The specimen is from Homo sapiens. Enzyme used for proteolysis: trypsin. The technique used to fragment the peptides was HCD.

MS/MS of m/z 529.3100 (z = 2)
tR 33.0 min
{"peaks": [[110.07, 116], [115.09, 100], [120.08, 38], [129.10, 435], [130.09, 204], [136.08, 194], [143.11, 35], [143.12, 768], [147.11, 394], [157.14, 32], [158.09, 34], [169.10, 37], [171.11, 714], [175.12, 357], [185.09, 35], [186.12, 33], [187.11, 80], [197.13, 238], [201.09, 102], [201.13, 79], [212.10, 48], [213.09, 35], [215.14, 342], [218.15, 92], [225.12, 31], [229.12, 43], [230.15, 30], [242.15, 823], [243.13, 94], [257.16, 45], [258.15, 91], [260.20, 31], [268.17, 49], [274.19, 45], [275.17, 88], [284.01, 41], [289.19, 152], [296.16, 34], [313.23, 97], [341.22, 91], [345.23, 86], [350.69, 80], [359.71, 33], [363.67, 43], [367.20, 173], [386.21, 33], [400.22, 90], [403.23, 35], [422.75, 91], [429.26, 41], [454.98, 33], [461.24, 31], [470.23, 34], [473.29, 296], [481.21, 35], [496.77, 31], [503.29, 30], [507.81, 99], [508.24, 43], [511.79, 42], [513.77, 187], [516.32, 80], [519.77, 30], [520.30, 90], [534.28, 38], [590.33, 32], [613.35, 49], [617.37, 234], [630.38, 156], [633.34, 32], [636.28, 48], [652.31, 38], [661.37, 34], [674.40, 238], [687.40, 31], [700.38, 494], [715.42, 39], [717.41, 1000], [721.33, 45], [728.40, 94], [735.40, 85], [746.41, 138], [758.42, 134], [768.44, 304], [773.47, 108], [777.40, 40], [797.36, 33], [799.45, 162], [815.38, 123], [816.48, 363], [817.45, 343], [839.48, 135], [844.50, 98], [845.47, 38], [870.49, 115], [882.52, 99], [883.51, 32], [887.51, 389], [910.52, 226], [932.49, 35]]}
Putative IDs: {"GLAVSR(+0.98)QAVR": "65%", "GLAVSRQ(+0.98)AVR": "30%"}
Positional isomers that this scan does not fully resolve.
From protein: Calcium uptake protein 2, mitochondrial (MICU2, Q8IYU8)
Residues: 21-30
Measured neutral mass: 1056.605 Da
Marked peaks, taking the likeliest candidate:
ion	m/z
a2	143.12
y1-NH3	158.09
int VS-H2O	169.10
b2	171.11
y1	175.12
int VS	187.11
b3	242.15
y2-NH3	257.16
int AVS	258.15
y2	274.19
a4	313.23
b4	341.22
y3	345.23
y6-NH3++	350.69
y7-NH3++	400.22
y4	473.29
precursor-H2O++	520.30
y5-NH3	613.35
y5	630.38
y6-NH3	700.38
y6	717.41
y7-NH3	799.45
y7	816.48
y8-NH3	870.49
b9	883.51
y8	887.51